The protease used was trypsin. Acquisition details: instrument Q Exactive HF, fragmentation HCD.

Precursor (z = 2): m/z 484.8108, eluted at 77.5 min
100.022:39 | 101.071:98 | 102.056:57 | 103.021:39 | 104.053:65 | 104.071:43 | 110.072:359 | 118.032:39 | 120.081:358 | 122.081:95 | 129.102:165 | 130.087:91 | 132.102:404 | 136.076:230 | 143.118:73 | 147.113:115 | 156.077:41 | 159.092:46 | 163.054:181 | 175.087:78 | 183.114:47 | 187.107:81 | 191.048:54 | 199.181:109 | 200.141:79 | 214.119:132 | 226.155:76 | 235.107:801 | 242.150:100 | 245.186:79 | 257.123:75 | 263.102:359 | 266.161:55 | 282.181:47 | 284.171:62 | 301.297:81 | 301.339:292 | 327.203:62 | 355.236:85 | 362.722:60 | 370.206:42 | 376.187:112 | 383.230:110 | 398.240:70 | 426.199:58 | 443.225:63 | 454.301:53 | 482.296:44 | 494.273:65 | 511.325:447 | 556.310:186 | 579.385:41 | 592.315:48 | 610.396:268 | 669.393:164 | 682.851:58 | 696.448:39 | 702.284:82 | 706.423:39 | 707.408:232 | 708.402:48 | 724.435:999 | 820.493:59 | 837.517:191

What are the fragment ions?
y1+ +I 132.102
y2+ +I 245.186
b2+ +KP 226.155
b3+ +T 327.203
b4+ +A 398.240
b5+ +I 511.325
b6+ +V 610.396
b7+ +N 724.435
b7++ 362.722
b8+ +I 837.517
b7-H2O+ 706.423
b7-NH3+ 707.408
b8-NH3+ 820.493
int(PTAI) 383.230
int(PTAIV) 482.296

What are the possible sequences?
KPTAIVNII (confidence 0.99)

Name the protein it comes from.
Protein ZNF365 (Znf365, Q8BG89), residues 400 to 408; it is shared, with other genes numbering 1.

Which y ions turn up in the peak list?
y1 and y2.

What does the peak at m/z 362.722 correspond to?
What appears at m/z 362.722 is b7++, namely the first 7 residues (KPTAIVN), charge 2+.